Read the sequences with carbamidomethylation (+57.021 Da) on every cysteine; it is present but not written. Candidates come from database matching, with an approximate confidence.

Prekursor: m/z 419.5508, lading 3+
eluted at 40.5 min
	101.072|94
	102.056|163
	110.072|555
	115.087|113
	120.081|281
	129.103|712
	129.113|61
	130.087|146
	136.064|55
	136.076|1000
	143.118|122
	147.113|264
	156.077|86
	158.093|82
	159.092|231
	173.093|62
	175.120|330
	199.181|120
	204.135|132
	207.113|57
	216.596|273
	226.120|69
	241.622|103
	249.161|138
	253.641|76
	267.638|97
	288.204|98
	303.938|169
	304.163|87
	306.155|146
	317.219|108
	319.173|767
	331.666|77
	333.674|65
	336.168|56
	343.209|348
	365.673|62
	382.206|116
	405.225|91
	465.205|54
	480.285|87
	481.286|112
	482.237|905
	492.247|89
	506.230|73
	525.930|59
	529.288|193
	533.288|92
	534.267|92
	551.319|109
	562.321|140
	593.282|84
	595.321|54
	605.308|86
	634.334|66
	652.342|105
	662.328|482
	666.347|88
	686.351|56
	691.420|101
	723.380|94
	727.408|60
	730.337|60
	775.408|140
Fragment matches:
| m/z | ion |
|---|---|
| 175.120 | y1 |
| 319.173 | y3 |
| 482.237 | y4 |
| 241.622 | y4++ |
| 595.321 | y5 |
| 652.342 | y6 |
| 723.380 | y7 |
| 306.155 | b3 |
| 405.225 | b4 |
| 534.267 | b5 |
| 267.638 | b5++ |
| 605.308 | b6 |
| 662.328 | b7 |
| 331.666 | b7++ |
| 775.408 | b8 |
| 158.093 | y1-NH3 |
| 465.205 | y4-NH3 |
| 634.334 | y6-H2O |
| 102.056 | Imm-E |
| 110.072 | Imm-H |
| 129.113 | Imm-R |
| 136.076 | Imm-Y |
Best hit: PAHVEAGLYGSR
Confidence: 0.99
Modifications: none
Molecular formula: C55H85N17O17
Calculated mass: 1255.6309 Da
Error: -0.3 ppm
Bond coverage: 8 of 11
Peptide ends: one end was not made by the enzyme
Residues whose order the peaks leave open: P1-H3, G10-S11

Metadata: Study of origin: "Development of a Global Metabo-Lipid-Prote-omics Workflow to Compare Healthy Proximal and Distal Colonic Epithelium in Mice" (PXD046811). Species: Mus musculus. Sample details: genotype: wild type; health: healthy. Enzyme: trypsin. Measured on Q Exactive HF-X (HCD).